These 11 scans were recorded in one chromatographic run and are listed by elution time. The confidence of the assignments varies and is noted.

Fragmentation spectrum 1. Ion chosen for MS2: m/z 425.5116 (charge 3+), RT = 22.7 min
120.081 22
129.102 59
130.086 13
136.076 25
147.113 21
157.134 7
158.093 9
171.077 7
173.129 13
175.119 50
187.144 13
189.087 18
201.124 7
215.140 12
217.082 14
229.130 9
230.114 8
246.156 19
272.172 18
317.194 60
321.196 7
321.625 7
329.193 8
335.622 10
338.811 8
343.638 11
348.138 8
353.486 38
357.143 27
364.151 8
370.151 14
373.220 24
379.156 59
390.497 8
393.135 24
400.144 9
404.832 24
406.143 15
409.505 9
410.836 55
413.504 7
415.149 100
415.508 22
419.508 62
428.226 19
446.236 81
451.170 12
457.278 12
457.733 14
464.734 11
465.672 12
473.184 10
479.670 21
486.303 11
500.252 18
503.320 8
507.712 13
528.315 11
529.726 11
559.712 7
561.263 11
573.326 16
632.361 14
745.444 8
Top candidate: SELSGTTDEAAR with a calcium ion in place of two protons (+37.947 Da); the site is not settled
Estimated probability: 0.90
Peak labels: 158.093 is y1-NH3, 175.119 is y1, 189.087 is a2, 217.082 is b2, 229.130 is y2-NH3, 246.156 is y2, 317.194 is y3, 353.486 is y10^3+, 419.508 is p-H2O^3+, 428.226 is y4-H2O, 446.236 is y4, 473.184 is y9^2+, 529.726 is y10^2+

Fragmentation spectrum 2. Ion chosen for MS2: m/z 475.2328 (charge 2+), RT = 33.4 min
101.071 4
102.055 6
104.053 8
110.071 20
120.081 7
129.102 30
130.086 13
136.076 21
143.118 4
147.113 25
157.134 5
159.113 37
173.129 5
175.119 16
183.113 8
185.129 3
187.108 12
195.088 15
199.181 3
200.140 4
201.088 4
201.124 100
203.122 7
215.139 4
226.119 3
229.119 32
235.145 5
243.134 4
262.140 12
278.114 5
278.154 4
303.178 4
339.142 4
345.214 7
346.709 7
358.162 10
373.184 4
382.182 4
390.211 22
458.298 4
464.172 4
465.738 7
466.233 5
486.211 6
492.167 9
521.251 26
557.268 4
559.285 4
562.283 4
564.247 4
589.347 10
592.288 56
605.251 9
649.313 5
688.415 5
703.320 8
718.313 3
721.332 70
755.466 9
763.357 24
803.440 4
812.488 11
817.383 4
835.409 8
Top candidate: C(+39.99)NPHLPTK
Estimated probability: 0.40
Peak labels: 110.071 is imm. H, 129.102 is y1-H2O, 130.086 is y1-NH3, 147.113 is y1, 345.214 is y3, 346.709 is y6^2+, 458.298 is y4, 464.172 is a4, 492.167 is b4, 605.251 is b5

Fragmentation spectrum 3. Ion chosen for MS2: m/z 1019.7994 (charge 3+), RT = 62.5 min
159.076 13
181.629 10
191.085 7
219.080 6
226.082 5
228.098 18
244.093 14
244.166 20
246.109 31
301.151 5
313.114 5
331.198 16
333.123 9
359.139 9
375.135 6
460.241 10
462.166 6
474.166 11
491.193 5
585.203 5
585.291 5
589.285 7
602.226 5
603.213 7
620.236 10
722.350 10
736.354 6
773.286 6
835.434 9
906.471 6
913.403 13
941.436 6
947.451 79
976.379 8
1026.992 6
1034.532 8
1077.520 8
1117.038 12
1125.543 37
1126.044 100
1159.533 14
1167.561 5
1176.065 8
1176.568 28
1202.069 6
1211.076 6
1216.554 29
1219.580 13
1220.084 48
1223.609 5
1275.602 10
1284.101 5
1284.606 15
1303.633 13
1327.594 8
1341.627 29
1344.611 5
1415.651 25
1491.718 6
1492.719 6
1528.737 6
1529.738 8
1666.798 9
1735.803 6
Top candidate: SASMNESTPTGITDHIAQGPDPNFEESPK
Estimated probability: 0.99
Molecular formula: C128H197N35O50S
Bonds covered: 18 of 28
Specificity: one end was not made by the enzyme
Peak labels: 159.076 is b2, 191.085 is internal SM-CO, 219.080 is internal SM, 226.082 is internal NE-H2O, 228.098 is b3-H2O, 244.093 is internal NE, 244.166 is y2, 246.109 is b3, 331.198 is y3, 333.123 is internal SMN, 359.139 is b4-H2O, 375.135 is internal MNE, 460.241 is y4, 462.166 is internal SMNE, 474.166 is b5-NH3, 491.193 is b5, 585.291 is internal PTGITD, 589.285 is y5, 602.226 is b6-H2O, 603.213 is b6-NH3, 620.236 is b6, 736.354 is y6, 941.436 is y17^2+, 947.451 is y8, 1125.543 is y21^2+, 1159.533 is y10, 1167.561 is y22-NH3^2+, 1176.065 is y22^2+, 1211.076 is y23-NH3^2+, 1216.554 is y11, 1219.580 is y23^2+, 1284.101 is y24^2+, 1327.594 is y12-NH3, 1344.611 is y12, 1415.651 is y13, 1528.737 is y14, 1529.738 is y14 isotope

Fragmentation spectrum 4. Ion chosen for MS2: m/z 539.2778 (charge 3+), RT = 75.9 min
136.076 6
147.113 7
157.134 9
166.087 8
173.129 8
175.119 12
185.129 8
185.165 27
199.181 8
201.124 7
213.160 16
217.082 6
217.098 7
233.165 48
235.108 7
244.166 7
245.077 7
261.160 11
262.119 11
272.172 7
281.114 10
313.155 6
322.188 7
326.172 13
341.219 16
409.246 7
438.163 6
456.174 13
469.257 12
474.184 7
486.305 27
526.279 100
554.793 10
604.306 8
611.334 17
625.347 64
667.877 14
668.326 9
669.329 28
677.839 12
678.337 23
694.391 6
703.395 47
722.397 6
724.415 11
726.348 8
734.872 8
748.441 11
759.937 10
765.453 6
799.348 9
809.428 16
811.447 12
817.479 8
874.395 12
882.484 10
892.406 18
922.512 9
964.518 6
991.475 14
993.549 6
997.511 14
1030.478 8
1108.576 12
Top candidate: FIS(+27.99)DKDASVVGFFR
Estimated probability: 0.85
Molecular formula: C75H110N18O22
Bonds covered: 11 of 13
Peak labels: 175.119 is y1, 233.165 is a2, 261.160 is b2, 322.188 is y2, 469.257 is y3, 474.184 is internal S(+27.99)DKD, 526.279 is y4, 554.793 is y10-NH3^2+, 625.347 is y5, 669.329 is y12-H2O^2+, 678.337 is y12^2+, 724.415 is y6, 734.872 is y13^2+, 811.447 is y7, 874.395 is b8-H2O, 882.484 is y8, 892.406 is b8, 991.475 is b9, 997.511 is y9, 1108.576 is y10-NH3

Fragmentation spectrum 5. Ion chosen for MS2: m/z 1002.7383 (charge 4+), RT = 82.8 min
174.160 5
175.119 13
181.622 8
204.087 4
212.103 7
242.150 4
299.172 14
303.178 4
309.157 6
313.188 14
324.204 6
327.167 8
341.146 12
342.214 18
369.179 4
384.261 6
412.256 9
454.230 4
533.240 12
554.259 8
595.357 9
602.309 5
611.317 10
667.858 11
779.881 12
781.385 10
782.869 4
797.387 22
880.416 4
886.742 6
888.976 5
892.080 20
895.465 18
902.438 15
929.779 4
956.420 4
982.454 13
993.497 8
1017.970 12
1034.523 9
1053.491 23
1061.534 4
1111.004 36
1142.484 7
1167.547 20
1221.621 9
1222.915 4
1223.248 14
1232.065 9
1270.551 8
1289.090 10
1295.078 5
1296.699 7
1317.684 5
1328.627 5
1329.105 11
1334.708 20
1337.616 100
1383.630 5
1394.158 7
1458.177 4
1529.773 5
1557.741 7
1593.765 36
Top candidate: KNVPGVN(+0.98)GQPTQLPNEIDAAC(+57.02)PLERPEWDFTTEAGR
Estimated probability: 0.85
Molecular formula: C173H267N49O59S
Bonds covered: 17 of 35
Peak labels: 175.119 is y1, 212.103 is internal PN, 242.150 is internal QL, 303.178 is y3, 309.157 is internal QPT-H2O, 324.204 is b3-H2O, 327.167 is internal QPT, 341.146 is internal PNE, 342.214 is b3, 369.179 is internal PGVN(+0.98), 454.230 is internal LPNE, 533.240 is y9-NH3^2+, 554.259 is internal PGVN(+0.98)GQ, 595.357 is b6, 602.309 is b12-H2O^2+, 611.317 is b12^2+, 667.858 is b13^2+, 781.385 is y7, 892.080 is y23^3+, 895.465 is b9, 902.438 is y15^2+, 929.779 is y24^3+, 982.454 is y16^2+, 1017.970 is y17^2+, 1053.491 is y18^2+, 1111.004 is y19^2+, 1167.547 is y20^2+, 1221.621 is b12, 1222.915 is y33^3+, 1223.248 is y33^3+ isotope, 1232.065 is y21^2+, 1289.090 is y22^2+, 1317.684 is b13-NH3, 1329.105 is y23-NH3^2+, 1334.708 is b13, 1337.616 is y23^2+, 1394.158 is y24^2+, 1458.177 is y25^2+

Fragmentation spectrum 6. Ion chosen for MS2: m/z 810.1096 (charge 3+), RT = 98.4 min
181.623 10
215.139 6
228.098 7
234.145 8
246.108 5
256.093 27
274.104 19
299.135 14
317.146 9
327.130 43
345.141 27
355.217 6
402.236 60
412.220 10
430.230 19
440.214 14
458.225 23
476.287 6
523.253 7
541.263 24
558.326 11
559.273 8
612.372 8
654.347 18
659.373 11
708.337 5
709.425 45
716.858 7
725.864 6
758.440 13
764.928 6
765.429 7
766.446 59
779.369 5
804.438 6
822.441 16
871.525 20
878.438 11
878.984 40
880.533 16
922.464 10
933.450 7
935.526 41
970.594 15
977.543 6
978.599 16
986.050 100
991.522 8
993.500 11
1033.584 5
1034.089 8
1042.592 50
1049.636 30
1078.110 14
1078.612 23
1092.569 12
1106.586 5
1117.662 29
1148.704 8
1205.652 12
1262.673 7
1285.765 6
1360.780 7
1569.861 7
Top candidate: N(+0.98)GTALTILDQDHVAVLGPPLPASK
Estimated probability: 0.98
Molecular formula: C108H178N28O35
Bonds covered: 16 of 23
Peak labels: 215.139 is internal LT, 234.145 is y2, 246.108 is a3, 256.093 is b3-H2O, 274.104 is b3, 317.146 is a4, 327.130 is b4-H2O, 345.141 is b4, 355.217 is y7^2+, 402.236 is y4, 430.230 is a5, 440.214 is b5-H2O, 458.225 is b5, 476.287 is internal PPLPA, 541.263 is b6-H2O, 559.273 is b6, 612.372 is y6, 654.347 is b7-H2O, 709.425 is y7, 716.858 is b14-H2O^2+, 725.864 is b14^2+, 764.928 is y15^2+, 765.429 is y15^2+ isotope, 766.446 is y8, 804.438 is p-NH3^3+, 822.441 is y16^2+, 878.984 is y17^2+, 935.526 is y18^2+, 977.543 is y19-NH3^2+, 978.599 is y10, 986.050 is y19^2+, 1033.584 is y20-H2O^2+, 1034.089 is y20-NH3^2+, 1042.592 is y20^2+, 1049.636 is y11, 1078.110 is y21^2+, 1078.612 is y21^2+ isotope, 1148.704 is y12, 1285.765 is y13

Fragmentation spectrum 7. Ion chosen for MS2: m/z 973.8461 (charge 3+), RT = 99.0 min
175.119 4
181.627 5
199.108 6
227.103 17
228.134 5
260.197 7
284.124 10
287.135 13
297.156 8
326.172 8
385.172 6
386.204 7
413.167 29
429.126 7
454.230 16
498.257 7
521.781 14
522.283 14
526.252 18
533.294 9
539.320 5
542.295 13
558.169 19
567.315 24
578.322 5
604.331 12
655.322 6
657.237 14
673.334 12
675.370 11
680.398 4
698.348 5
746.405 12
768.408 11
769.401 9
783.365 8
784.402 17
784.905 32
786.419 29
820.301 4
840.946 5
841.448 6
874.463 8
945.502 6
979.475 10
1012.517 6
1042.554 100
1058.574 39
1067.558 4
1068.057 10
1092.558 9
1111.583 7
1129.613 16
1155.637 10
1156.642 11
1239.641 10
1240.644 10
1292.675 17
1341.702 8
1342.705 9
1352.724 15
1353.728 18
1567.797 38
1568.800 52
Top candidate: TGQVGVMLPEVQLPEGELPAQAAAGTDLK
Estimated probability: 0.75
Peak labels: 199.108 is internal PE-CO, 227.103 is internal PE, 228.134 is internal QV, 260.197 is y2, 284.124 is internal PEG, 287.135 is b3, 297.156 is internal PAQ, 326.172 is internal PEV, 386.204 is b4, 413.167 is internal PEGE, 454.230 is internal PEVQ, 521.781 is y11^2+, 522.283 is y11^2+ isotope, 526.252 is internal PEGEL, 533.294 is y5, 542.295 is b6, 567.315 is internal PEVQL, 578.322 is y12^2+, 604.331 is y6, 655.322 is b7-H2O, 673.334 is b7, 675.370 is y7, 746.405 is y8, 768.408 is b8-H2O, 784.402 is y16^2+, 784.905 is y16^2+ isotope, 786.419 is b8, 840.946 is y17^2+, 841.448 is y17^2+ isotope, 874.463 is y9, 945.502 is y10, 1012.517 is b10, 1042.554 is y11, 1067.558 is y21^2+, 1068.057 is y21^2+ isotope, 1111.583 is b11, 1155.637 is y12, 1156.642 is y12 isotope, 1239.641 is b12, 1240.644 is b12 isotope, 1341.702 is y14, 1342.705 is y14 isotope, 1352.724 is b13, 1353.728 is b13 isotope, 1567.797 is y16, 1568.800 is y16 isotope

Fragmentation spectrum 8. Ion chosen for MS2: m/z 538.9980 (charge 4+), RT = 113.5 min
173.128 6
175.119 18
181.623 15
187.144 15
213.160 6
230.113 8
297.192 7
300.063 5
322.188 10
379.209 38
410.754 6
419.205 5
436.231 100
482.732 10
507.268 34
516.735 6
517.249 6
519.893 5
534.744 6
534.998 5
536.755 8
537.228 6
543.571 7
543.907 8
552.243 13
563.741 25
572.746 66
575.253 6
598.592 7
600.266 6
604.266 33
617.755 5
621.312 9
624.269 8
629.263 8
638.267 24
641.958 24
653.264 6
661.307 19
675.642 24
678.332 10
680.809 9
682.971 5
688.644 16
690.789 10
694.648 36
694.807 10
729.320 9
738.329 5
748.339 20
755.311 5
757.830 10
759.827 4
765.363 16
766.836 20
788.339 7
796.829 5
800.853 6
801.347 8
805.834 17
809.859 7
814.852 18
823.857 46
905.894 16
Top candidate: AGTLSITEFADMLSGNAGGFR with a calcium ion in place of two protons (+37.947 Da); the site is not settled
Estimated probability: 0.90
Peak labels: 175.119 is y1, 230.113 is b3, 322.188 is y2, 379.209 is y3, 419.205 is y4-NH3, 436.231 is y4, 507.268 is y5, 534.744 is p-NH3^4+, 534.998 is p-NH3^4+ isotope, 621.312 is y6, 661.307 is y7-NH3, 678.332 is y7, 690.789 is y13^2+, 748.339 is y8-NH3, 755.311 is y14^2+, 765.363 is y8, 796.829 is y15-H2O^2+, 805.834 is y15^2+, 905.894 is y17^2+

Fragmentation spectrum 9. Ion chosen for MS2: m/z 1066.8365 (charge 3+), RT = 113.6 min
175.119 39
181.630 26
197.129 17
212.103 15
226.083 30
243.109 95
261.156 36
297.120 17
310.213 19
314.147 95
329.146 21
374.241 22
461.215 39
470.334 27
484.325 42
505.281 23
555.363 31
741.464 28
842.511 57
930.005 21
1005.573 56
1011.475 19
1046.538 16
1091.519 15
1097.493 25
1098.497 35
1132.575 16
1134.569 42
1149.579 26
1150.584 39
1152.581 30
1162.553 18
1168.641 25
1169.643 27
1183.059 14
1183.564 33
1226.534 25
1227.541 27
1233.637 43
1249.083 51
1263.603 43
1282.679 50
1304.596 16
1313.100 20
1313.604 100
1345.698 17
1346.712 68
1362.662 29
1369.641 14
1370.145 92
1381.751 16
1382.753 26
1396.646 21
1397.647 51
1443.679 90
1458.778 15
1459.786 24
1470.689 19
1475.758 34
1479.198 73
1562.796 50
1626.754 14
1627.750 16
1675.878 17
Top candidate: NQAFIEMNTEEAANTMVNYYTSVAPVLR, carrying a sodium ion in place of a proton (+21.982 Da) at an undetermined site
Estimated probability: 0.90
Peak labels: 175.119 is y1, 226.083 is b2-NH3, 243.109 is b2, 297.120 is b3-NH3, 310.213 is internal PVL, 314.147 is b3, 461.215 is b4, 484.325 is y4, 555.363 is y5, 741.464 is y7, 842.511 is y8, 1005.573 is y9, 1168.641 is y10, 1169.643 is y10 isotope, 1183.059 is y21^2+, 1183.564 is y21^2+ isotope, 1282.679 is y11, 1304.596 is y23-NH3^2+, 1313.100 is y23^2+, 1369.641 is y24^2+, 1381.751 is y12, 1382.753 is y12 isotope

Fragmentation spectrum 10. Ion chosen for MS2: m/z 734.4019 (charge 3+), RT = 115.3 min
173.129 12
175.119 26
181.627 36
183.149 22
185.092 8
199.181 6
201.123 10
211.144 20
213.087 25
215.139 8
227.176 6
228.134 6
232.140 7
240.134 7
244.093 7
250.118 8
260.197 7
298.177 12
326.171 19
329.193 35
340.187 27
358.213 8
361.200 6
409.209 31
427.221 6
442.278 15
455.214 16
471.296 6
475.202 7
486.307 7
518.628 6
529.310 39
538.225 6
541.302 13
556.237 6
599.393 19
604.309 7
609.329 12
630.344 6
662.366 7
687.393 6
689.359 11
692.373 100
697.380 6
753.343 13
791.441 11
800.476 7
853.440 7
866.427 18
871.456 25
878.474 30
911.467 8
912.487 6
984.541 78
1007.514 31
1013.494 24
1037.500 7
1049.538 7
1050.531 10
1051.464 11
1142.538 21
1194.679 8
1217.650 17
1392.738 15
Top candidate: (+27.99)-DLEKPFLLPIESVYSIPGR
Estimated probability: 0.85
Molecular formula: C103H161N23O30
Bonds covered: 12 of 18
Peak labels: 173.129 is internal SI-CO, 175.119 is y1, 183.149 is internal LP-CO, 199.181 is internal LL-CO, 201.123 is internal SI, 211.144 is internal LP, 227.176 is internal LL, 232.140 is y2, 298.177 is internal SIP, 329.193 is y3, 340.187 is internal PIE, 358.213 is internal PFL, 427.221 is internal PIES, 442.278 is y4, 471.296 is internal PFLL, 486.307 is internal KPFL, 529.310 is y5, 541.302 is b9^2+, 609.329 is y11^2+, 662.366 is b11^2+, 692.373 is y6, 791.441 is y7, 853.440 is b7-H2O, 871.456 is b7, 878.474 is y8, 984.541 is b8, 1007.514 is y9, 1194.679 is b10, 1217.650 is y11, 1392.738 is b12-H2O

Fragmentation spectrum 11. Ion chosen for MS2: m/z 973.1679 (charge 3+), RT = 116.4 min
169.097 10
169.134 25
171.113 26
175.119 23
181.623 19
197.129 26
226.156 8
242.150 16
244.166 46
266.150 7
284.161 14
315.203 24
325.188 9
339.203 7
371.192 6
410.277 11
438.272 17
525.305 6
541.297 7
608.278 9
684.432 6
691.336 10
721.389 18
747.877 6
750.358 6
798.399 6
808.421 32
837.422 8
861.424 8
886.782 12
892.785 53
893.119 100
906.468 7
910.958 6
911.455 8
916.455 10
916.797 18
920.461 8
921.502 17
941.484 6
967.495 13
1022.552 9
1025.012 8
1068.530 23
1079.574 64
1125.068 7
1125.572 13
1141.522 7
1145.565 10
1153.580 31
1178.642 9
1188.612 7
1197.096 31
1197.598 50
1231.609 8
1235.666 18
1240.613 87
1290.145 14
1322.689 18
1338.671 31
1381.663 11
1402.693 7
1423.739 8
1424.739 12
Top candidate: LGAPVSSGLSDLFDLTSGVGTLSGSYVAPK, carrying a sodium ion in place of a proton (+21.982 Da) at an undetermined site
Estimated probability: 0.90
Peak labels: 169.097 is internal AP, 169.134 is internal PV-CO, 171.113 is b2, 197.129 is internal PV, 226.156 is y2-H2O, 242.150 is b3, 244.166 is y2, 266.150 is internal PVS-H2O, 284.161 is internal PVS, 315.203 is y3, 325.188 is internal GAPV, 339.203 is b4, 371.192 is internal PVSS, 410.277 is a5, 438.272 is b5, 525.305 is b6, 541.297 is internal PVSSGL, 721.389 is y7, 808.421 is y8, 837.422 is y17^2+, 892.785 is y27^3+, 893.119 is y27^3+ isotope, 910.958 is y18^2+, 911.455 is y18^2+ isotope, 921.502 is y9, 967.495 is y19^2+, 1022.552 is y10, 1025.012 is y20^2+, 1068.530 is y21^2+, 1079.574 is y11, 1125.068 is y22^2+, 1125.572 is y22^2+ isotope, 1153.580 is y23^2+, 1178.642 is y12, 1197.096 is y24^2+, 1197.598 is y24^2+ isotope, 1231.609 is y25-H2O^2+, 1235.666 is y13, 1240.613 is y25^2+, 1290.145 is y26^2+, 1322.689 is y14, 1338.671 is y27^2+, 1381.663 is b14, 1402.693 is y29^2+, 1423.739 is y15, 1424.739 is y15 isotope

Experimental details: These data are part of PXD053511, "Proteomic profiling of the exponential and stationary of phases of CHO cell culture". The specimen is from Cricetulus griseus. A non-antibody-producing CHO-K1GS cell line was grown in shake flasks to compare the proteome of exponential and stationary growth phases. Cells were harvested at 96 h (exponential, n = 4 flasks) and at 168 h (stationary, n = 4 flasks) after seeding. Experimental condition: strain: CHO-K1GS (non-antibody producing); material: cell pellet; medium: CD FortiCHO with 4 mM L-glutamine; treatment: cycloheximide before harvest; dose: 100 µg/ml for 5 min; time: 96 h (exponential phase). The digest was prepared with trypsin. Instrument: Orbitrap Eclipse (fragmentation by HCD).